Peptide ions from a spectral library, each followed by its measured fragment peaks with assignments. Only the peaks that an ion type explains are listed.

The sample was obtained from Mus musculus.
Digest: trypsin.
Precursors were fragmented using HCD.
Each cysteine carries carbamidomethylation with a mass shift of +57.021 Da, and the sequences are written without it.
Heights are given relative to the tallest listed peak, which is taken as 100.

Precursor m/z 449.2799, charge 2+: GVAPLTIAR
112.087 2 imm R-17
129.102 100 a2
141.102 14 internal-AP-28
157.097 79 b2
158.093 3 y1-17
169.097 12 internal-AP
175.119 22 y1
183.149 46 internal-PL-28
187.144 3 internal-LT-28
200.139 3 a3
211.144 21 internal-PL
215.139 4 internal-LT
228.134 13 b3
229.129 4 y2-17
246.156 6 y2
282.181 2 internal-APL
294.181 3 internal-PLT-18
312.192 8 internal-PLT
326.711 26 y6-18(2+)
335.716 72 y6(2+)
359.240 12 y3
371.234 6 y7(2+)
440.274 5 parent-18(2+)
442.276 2 y4-18
460.288 81 y4
555.362 4 y5-18
573.372 56 y5
653.401 4 y6-17
670.425 100 y6
741.462 33 y7
Conf.: confident

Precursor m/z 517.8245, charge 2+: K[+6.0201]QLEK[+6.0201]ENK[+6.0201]
101.071 19 imm Q
135.122 100 y1-18
245.170 11 b2-18
246.154 27 b2-17
257.161 9 y4-17(2+)
263.181 9 b2
358.253 3 b3-18
376.265 3 b3
396.225 3 y3
441.762 8 b7(2+)
487.299 9 b4-18
509.310 24 parent-17(2+)
659.383 46 y5
772.467 97 y6
882.513 4 b7
883.503 15 y7-17
900.526 59 y7
Conf.: fairly confident

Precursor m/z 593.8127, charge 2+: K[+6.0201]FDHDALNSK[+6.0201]
110.072 100 imm H
120.081 12 imm F
135.122 75 y1-18
136.106 30 y1-17
153.133 43 y1
202.082 8 internal-NS
222.154 25 y2-18
228.134 9 internal-LN
240.165 81 y2
337.181 24 y3-17
354.207 34 y3
387.188 10 y7-17(2+)
467.292 8 y4
584.807 16 parent-18(2+)
585.299 40 parent-17(2+)
649.293 23 b5
692.336 16 a6
720.331 76 b6
805.419 39 a7
833.415 68 b7
919.459 12 a8
947.457 49 b8
1006.497 13 a9
1034.487 12 b9
1052.503 7 y9
Conf.: fairly confident

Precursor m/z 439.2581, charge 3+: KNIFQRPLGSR
101.108 2 a1
112.087 3 imm R-17
120.081 8 imm F
158.092 3 y1-17
175.119 13 y1
200.139 16 internal-NI-28
226.118 10 b2-17
228.134 5 internal-NI
243.145 2 b2
276.134 2 internal-FQ
319.171 3 y3
339.203 2 b3-17
343.208 3 y6(2+)
398.724 2 y7-17(2+)
407.237 9 y7(2+)
433.582 10 parent-17(3+)
472.259 3 y8-17(2+)
480.772 31 y8(2+)
528.804 2 y9-17(2+)
529.309 19 y5
537.313 41 y9(2+)
585.330 2 y10-18(2+)
585.823 12 y10-17(2+)
594.335 100 y10(2+)
668.384 4 y6-17
796.442 4 y7-17
943.509 8 y8-17
Conf.: confident